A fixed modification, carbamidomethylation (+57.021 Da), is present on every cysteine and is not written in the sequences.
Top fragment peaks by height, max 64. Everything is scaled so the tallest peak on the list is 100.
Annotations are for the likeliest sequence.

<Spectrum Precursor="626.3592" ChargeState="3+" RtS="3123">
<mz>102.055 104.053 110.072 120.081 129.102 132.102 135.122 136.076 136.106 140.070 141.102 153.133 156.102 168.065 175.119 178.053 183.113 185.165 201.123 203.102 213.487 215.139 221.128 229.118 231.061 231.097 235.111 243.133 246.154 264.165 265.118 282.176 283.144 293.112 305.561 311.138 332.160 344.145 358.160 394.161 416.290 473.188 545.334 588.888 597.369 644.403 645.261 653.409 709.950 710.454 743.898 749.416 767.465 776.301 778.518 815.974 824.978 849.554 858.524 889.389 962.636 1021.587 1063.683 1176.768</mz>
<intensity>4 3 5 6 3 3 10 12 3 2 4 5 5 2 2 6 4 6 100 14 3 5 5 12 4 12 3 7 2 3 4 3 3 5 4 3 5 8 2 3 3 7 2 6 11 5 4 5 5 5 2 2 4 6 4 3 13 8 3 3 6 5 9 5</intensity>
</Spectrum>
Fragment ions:
153.133  y1 +K[Label:13C(6)]
282.176  y2 +E
416.290  y3 +K[Label:13C(6)]
545.334  y4 +E
644.403  y5 +V
778.518  y6 +K[Label:13C(6)]
849.554  y7 +A
962.636  y8 +L
1063.683  y9 +T
1176.768  y10 +L
588.888  y10 2+
653.409  y11 2+ +E
709.950  y12 2+ +L
767.465  y13 2+ +D
824.978  y14 2+ +D
229.118  b2 +DI
344.145  b3 +D
135.122  y1-H2O
136.106  y1-NH3
264.165  y2-H2O
815.974  y14-H2O 2+
201.123  a2
215.139  internal LT
231.061  internal DD
243.133  internal LE
358.160  internal DLE
473.188  internal DDLE
102.055  immonium E
710.454  y12 2+ isotope
Best candidate: DIDDLELTLAK[Label:13C(6)]VEK[Label:13C(6)]EK[Label:13C(6)] - 0.99
Mods: a heavy SILAC label on K11, a heavy SILAC label on K14 and a heavy SILAC label on K16; Chemical formula: C63[13C]18H139N19O30; Theoretical neutral mass: 1876.0539 Da; Mass error: +1.0 ppm; Intensity explained: 61%; Cleavages seen: 14 of 15; Observed mass: 1876.056 Da

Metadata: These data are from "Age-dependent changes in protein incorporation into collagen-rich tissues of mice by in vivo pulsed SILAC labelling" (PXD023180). The sample was sourced from Mus musculus. Experimental condition: treatment: pulsed SILAC heavy lysine diet. Peptides were generated by digestion with trypsin. These are HCD spectra.